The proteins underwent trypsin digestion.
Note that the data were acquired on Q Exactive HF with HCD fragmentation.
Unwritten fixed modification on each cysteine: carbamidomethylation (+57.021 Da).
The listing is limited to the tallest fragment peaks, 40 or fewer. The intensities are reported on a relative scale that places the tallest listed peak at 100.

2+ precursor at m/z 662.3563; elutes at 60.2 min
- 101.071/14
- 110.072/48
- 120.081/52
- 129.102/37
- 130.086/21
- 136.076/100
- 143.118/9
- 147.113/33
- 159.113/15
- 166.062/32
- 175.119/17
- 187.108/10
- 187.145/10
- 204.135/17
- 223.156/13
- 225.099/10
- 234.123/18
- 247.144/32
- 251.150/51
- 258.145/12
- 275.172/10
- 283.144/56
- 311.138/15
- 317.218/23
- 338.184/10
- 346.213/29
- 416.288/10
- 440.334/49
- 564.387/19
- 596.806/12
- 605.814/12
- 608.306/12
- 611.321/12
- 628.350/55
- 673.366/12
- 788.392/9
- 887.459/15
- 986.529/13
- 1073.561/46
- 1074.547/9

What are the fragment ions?
175.119  y1
673.366  y6
788.392  y7
887.459  y8
986.529  y9
1073.561  y10
605.814  y11(2+)
251.150  b2
338.184  b3
596.806  y11-18(2+)
223.156  a2
110.072  immonium H

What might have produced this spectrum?
IHSVVDEVGVNR (high)

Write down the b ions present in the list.
b2 and b3.

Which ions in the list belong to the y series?
y1, y6, y7, y8, y9, y10 and y11.